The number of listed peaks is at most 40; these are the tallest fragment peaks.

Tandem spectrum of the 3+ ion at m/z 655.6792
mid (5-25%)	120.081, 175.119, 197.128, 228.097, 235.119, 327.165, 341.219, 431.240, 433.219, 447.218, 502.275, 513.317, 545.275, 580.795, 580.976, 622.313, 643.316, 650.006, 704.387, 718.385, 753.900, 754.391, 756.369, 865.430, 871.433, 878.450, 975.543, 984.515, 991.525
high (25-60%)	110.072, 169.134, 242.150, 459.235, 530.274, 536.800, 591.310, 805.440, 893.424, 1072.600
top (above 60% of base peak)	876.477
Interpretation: (-17.03)-QLPHAPEHPVATLSTVER
How sure: confident
Competing matches: nothing close
Chemical formula: C87H137N25O27 | Calculated monoisotopic mass: 1964.0116 Da | Mass error: +2.1 ppm | Bonds covered: 11 of 17 | Order not shown by the fragments: Q1-L2, P3-H4, P6-E7, S14-E17
Matched peaks: 110.072 -> imm(H), 175.119 -> y1+, 197.128 -> a2+, 235.119 -> PH internal, 431.240 -> a4+, 447.218 -> b8++, 459.235 -> b4+, 502.275 -> a5+, 530.274 -> b5+, 536.800 -> y10++, 545.275 -> b10++, 580.795 -> b11++, 580.976 -> y16+++, 591.310 -> y5+, 622.313 -> b12-H2O++, 650.006 -> precursor-NH3+++, 704.387 -> y6+, 718.385 -> y13++, 753.900 -> y14++, 756.369 -> b7+, 805.440 -> y7+, 865.430 -> a8+, 876.477 -> y8+, 893.424 -> b8+, 975.543 -> y9+, 1072.600 -> y10+

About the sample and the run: The sample under study is from Homo sapiens. Digestion enzyme: trypsin. MS/MS fragmentation: HCD.